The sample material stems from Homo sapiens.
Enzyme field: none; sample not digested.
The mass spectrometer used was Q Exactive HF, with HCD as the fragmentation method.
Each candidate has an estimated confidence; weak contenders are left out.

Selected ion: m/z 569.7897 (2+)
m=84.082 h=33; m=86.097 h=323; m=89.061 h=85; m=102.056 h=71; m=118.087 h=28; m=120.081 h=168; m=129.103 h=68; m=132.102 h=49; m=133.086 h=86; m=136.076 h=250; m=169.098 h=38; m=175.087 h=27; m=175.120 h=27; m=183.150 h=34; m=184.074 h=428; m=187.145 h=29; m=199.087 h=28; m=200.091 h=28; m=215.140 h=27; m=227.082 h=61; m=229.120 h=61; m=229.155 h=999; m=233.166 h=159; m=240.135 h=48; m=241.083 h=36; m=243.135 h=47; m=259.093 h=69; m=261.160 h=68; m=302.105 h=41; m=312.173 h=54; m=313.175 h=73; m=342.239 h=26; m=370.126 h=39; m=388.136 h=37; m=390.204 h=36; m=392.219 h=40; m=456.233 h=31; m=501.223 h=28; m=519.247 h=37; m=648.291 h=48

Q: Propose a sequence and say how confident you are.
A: FLEEEVYPL
Chance of being right: 0.99

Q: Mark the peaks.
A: 132.102 y1; 229.155 y2; 392.219 y3; 261.160 b2; 390.204 b3; 519.247 b4; 648.291 b5; 233.166 a2; 215.140 int. LE-CO; 229.120 int. EV; 241.083 int. EE-H2O; 243.135 int. LE; 259.093 int. EE; 370.126 int. EEE-H2O; 388.136 int. EEE; 501.223 int. LEEE; 86.097 Imm-L/I; 102.056 Imm-E; 120.081 Imm-F; 136.076 Imm-Y